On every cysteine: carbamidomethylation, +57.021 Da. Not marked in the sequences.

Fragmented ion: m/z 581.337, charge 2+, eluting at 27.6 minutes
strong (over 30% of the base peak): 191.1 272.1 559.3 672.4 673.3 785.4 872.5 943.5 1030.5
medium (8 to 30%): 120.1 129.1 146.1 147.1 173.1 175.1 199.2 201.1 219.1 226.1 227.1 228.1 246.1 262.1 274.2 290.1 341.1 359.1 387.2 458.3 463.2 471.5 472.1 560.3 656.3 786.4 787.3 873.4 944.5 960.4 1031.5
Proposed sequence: MSASLLTAIVR (confidence 99%)
Molecular formula: C50H92N14O15S | Calculated mass: 1160.6587 Da | Intensity explained: 76% | Backbone bonds with an ion: 10 of 10 | Measured neutral mass: 1160.659 Da | Order taken from the database: none
Assignments:
  175.1 y1
  191.1 a2
  201.1 b2-H2O
  219.1 b2
  262.1 a3
  272.1 b3-H2O
  274.2 y2
  290.1 b3
  359.1 b4-H2O
  387.2 y3
  458.3 y4
  472.1 b5-H2O
  559.3 y5
  560.3 y5 13C
  672.4 y6
  673.3 y6 13C
  785.4 y7
  786.4 y7 13C
  872.5 y8
  873.4 y8 13C
  943.5 y9
  944.5 y9 13C
  1030.5 y10
  1031.5 y10 13C

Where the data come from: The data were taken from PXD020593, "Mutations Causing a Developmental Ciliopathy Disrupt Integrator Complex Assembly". The study's record names Drosophila melanogaster and Homo sapiens. Peptides were produced with trypsin as the protease. These spectra were measured on Orbitrap Fusion. Fragment m/z values are accurate only to about 0.5.